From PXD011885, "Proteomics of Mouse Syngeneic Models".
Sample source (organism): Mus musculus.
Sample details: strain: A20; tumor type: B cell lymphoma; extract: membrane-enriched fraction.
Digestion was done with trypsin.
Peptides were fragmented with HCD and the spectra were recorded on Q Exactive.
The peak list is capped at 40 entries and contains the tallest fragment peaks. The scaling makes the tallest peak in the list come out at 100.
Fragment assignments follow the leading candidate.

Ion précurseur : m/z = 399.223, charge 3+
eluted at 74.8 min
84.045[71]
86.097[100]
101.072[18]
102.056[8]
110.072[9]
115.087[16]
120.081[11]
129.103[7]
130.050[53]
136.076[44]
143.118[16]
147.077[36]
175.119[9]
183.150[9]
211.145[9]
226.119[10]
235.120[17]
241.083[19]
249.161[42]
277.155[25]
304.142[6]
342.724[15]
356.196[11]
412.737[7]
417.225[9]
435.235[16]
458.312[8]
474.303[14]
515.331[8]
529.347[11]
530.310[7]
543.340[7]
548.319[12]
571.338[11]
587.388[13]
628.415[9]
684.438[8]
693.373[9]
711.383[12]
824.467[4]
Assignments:
immonium Q-NH3: 84.045
immonium L/I: 86.097
immonium Q: 101.072
immonium H: 110.072
y1-NH3: 130.050
immonium Y: 136.076
y1: 147.077
int. LP-CO: 183.150
int. LP: 211.145
int. PQ: 226.119
int. PH: 235.120
a2: 249.161
b2: 277.155
b6²⁺: 356.196
b7²⁺: 412.737
int. LPHS: 435.235
b6-H2O: 693.373
b6: 711.383
b7: 824.467
Likeliest peptide: IYLPHSLPQQ - 90%
Chemical formula: C56H86N14O15
Calculated monoisotopic mass: 1194.6397 Da
Intensity explained: 69%
Bonds covered: 4 of 9
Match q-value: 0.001
Order not shown by the fragments: I1-Y2, L3-S6, P8-Q9